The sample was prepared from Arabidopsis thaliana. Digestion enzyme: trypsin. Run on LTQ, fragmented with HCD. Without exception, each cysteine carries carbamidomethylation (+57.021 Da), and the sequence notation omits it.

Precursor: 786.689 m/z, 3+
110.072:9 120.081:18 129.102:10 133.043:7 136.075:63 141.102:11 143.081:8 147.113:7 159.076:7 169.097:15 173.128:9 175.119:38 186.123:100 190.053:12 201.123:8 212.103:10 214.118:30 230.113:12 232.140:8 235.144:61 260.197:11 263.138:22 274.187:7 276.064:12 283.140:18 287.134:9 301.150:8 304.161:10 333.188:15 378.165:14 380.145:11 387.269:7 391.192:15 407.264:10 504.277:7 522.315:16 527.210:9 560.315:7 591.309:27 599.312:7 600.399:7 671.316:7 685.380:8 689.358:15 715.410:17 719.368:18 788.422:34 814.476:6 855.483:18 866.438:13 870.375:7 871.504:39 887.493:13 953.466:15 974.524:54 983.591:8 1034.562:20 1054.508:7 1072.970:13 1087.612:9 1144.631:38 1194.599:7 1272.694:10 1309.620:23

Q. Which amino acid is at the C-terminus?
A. R, that is, arginine.

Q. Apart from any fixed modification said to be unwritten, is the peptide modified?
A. None to report.

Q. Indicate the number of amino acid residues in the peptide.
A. 19 residues in total.

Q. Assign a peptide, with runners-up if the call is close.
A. NVYEIHQMCETSFQSISER
Reliability: 0.99

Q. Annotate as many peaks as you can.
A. 186.123 = a2+ | 136.075 = imm(Y) | 175.119 = y1+ | 214.118 = b2+ | 591.309 = y5+ | 719.368 = y6+ | 120.081 = imm(F) | 391.192 = y3+ | 953.466 = y8+ | 1072.970 = y17++ | 866.438 = y7+ | 304.161 = y2+ | 287.134 = y2-NH3+ | 110.072 = imm(H) | 504.277 = y4+ | 870.375 = y14++ | 1054.508 = y9+ | 133.043 = imm(C(cam))

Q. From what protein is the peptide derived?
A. Eukaryotic translation initiation factor 3 subunit L (Q8H152), residues 42 to 60 (other genes whose proteins hold it: 6).

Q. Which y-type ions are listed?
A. y1, y2, y3, y4, y5, y6, y7, y8, y9, y14 and y17.

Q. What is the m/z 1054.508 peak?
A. The ion y9+ gives the peak at m/z 1054.508; it corresponds to the last 9 residues (TSFQSISER), charge 1+.

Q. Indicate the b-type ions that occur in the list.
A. b2.